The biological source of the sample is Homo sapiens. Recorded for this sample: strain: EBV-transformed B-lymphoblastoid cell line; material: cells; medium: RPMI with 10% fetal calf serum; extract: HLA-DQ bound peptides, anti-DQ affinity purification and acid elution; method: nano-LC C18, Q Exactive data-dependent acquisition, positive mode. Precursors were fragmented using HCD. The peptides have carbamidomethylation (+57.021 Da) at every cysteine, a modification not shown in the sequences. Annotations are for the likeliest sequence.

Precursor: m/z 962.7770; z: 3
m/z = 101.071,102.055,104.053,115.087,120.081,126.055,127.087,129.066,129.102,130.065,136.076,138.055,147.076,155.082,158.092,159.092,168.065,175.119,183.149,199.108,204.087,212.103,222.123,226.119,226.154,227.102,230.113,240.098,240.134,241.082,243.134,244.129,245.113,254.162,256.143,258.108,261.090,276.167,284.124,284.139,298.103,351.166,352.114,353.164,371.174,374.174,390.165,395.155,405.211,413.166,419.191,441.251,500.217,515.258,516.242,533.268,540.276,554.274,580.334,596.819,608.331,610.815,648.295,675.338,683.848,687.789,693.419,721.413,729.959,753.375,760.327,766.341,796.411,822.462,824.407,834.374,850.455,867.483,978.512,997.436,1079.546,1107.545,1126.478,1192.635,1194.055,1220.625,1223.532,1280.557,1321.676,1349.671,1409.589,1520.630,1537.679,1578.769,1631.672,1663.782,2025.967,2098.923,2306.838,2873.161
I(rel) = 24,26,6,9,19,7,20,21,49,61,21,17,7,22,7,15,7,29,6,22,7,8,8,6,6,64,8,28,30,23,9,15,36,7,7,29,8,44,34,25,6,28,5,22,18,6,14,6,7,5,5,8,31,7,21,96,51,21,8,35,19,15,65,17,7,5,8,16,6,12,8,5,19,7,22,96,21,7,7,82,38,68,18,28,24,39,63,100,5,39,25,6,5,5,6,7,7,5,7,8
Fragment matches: 101.07 is imm(Q), 102.06 is imm(E), 104.05 is imm(M), 127.09 is int(GP-CO), 136.08 is imm(Y), 155.08 is int(GP), 158.09 is y1-NH3, 159.09 is imm(W), 175.12 is y1, 199.11 is int(EP-CO), 222.12 is b2-H2O, 227.10 is int(EP), 230.11 is int(EQ-CO), 240.10 is int(EQ-H2O), 240.13 is b2, 243.13 is int(IE), 254.16 is int(PR), 256.14 is int(PW-CO), 258.11 is int(EQ), 261.09 is int(ME), 276.17 is y2, 284.12 is int(EGP), 284.14 is int(PW), 353.16 is b3-H2O, 371.17 is b3, 390.17 is int(PEY), 405.21 is y3, 413.17 is int(EGPE), 500.22 is b4, 515.26 is y4-H2O, 516.24 is y4-NH3, 533.27 is y4, 554.27 is b9^2, 608.33 is int(PRAPW), 610.82 is b10^2, 648.30 is y5, 675.34 is b11^2, 721.41 is int(PRAPWI), 753.38 is b6, 760.33 is y12-H2O^2, 796.41 is a7, 824.41 is b7, 834.37 is y6, 997.44 is y7, 1079.55 is a9, 1107.55 is b9, 1126.48 is y8, 1192.64 is a10, 1194.06 is y19^2, 1220.63 is b10, 1223.53 is y9, 1280.56 is y10, 1321.68 is a11, 1349.67 is b11, 1409.59 is y11, 1520.63 is y12-NH3, 1663.78 is b14
Rank 1: (-17.03)-QKMEPRAPWIEQEGPEYWDQETR, 99%
Theoretical neutral mass: 2885.3079 Da; Share of listed intensity explained: 73%; Bond coverage: 19 of 22; Order not shown by the fragments: Q1-K2, P5-R6, P8-W9